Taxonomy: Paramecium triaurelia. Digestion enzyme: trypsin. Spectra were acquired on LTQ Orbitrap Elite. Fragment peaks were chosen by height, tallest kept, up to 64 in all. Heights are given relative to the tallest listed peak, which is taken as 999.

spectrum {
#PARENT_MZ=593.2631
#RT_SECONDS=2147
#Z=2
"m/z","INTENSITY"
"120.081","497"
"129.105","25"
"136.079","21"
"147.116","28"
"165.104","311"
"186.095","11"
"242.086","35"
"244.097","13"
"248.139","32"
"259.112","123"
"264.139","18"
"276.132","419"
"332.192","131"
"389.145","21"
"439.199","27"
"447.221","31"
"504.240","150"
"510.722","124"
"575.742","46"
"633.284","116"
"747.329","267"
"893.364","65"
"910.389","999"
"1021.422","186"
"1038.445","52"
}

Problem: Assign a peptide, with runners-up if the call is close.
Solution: FQYNEGDGQK
Posterior probability: 99%

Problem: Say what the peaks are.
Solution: 120.081: Imm-F; 248.139: a2; 259.112: b2-NH3; 276.132: b2; 332.192: y3; 439.199: b3; 447.221: y4; 504.240: y5; 510.722: y9-H2O++; 633.284: y6; 747.329: y7; 893.364: y8-NH3; 910.389: y8; 1021.422: y9-NH3; 1038.445: y9

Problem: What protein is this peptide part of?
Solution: Beta/gamma crystallin 'Greek key' domain-containing protein (POCTA_138.1.T1590056, A0A8S1YK80, Paramecium octaurelia), residues 113 to 122 (other genes whose proteins hold it: 5).